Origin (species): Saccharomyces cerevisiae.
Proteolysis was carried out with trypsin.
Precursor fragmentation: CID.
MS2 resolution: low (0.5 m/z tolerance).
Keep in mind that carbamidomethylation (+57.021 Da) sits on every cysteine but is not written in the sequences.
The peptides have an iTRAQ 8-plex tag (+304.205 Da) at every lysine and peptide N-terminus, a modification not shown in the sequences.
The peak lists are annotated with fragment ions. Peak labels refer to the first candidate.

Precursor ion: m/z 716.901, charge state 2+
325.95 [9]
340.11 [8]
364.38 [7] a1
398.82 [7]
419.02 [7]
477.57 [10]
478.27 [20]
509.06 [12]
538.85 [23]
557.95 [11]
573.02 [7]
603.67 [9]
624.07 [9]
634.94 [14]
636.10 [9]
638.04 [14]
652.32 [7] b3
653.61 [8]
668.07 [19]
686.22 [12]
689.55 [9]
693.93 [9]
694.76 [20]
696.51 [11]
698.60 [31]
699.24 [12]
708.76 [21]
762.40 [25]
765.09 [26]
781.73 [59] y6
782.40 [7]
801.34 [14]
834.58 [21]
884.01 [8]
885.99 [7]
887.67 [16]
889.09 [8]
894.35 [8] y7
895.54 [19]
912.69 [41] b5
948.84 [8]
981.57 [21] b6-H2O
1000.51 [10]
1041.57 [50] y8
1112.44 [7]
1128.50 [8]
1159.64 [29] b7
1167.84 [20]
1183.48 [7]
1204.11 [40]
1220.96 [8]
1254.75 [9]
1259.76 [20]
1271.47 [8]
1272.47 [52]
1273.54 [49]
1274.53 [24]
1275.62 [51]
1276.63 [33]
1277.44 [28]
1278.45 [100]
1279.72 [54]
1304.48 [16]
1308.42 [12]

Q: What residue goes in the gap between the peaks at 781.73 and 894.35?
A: Observed 112.62, residue mass 113.08, matched to leucine or isoleucine (L/I).

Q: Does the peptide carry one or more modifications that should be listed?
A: No reportable modification.

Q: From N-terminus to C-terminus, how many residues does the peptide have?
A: 9 residues.

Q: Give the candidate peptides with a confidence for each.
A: SFIIFSCVR
Confidence: firm